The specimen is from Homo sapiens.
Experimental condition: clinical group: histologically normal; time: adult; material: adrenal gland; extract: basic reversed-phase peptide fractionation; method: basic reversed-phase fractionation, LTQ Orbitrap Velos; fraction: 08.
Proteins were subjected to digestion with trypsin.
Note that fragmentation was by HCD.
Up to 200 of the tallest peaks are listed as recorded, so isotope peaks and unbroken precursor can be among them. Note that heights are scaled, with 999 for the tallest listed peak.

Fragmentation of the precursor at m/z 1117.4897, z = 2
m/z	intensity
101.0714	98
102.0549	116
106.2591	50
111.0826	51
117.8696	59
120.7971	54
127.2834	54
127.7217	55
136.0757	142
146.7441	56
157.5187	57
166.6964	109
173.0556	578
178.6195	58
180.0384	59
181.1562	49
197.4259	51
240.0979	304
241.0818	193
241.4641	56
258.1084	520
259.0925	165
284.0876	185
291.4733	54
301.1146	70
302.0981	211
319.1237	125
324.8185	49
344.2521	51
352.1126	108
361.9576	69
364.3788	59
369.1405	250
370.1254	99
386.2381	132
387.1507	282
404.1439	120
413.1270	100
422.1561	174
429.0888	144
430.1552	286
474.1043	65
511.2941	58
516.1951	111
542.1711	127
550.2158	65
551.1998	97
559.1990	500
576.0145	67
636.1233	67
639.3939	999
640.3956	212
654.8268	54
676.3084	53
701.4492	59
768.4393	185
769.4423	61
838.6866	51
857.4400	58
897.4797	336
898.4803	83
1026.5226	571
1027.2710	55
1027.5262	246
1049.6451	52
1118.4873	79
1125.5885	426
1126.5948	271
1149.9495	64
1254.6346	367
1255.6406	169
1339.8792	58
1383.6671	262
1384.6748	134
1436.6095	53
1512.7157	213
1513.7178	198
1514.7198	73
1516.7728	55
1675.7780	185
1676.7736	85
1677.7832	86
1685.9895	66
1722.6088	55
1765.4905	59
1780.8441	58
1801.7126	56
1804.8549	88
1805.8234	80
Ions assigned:
ion	m/z
y4	386.24
y6	639.39
y7	768.44
y8	897.48
y9	1026.52
y10	1125.59
y11	1254.63
y12	1383.67
y13	1512.72
y14	1675.78
b1	173.06
b2	302.10
b3	430.16
b4	559.20
b2-H2O	284.09
b3-NH3	413.13
b4-NH3	542.17
internal-EQ-H2O	240.10
internal-EE-H2O	241.08
internal-EQ	258.11
internal-EE	259.09
internal-EQE-H2O	369.14
internal-EQE	387.15
internal-EYE-H2O	404.14
internal-EYE	422.16
internal-EQEY	550.22
internal-EYEE	551.20
imm(Q)	101.07
imm(E)	102.05
imm(Y)	136.08
y6 iso1	640.40
y7 iso1	769.44
y8 iso1	898.48
y9 iso1	1027.53
y10 iso1	1126.59
y11 iso1	1255.64
y12 iso1	1384.67
y13 iso1	1513.72
y13 iso2	1514.72
y14 iso1	1676.77
y14 iso2	1677.78
Hits:
  (+43.01)-EEQEYEEEVEEEPRPAAK	confident, 99%
Molecular formula: C93H140N24O40
Theoretical neutral mass: 2232.9659 Da
Mass error: -0.5 ppm
Bond coverage: 13 of 17
Protein: Band 4.1-like protein 2 (EPB41L2, O43491)
Residues: 769-786
Species: Homo sapiens
Residues whose order the peaks leave open: P13-R14, P15-K18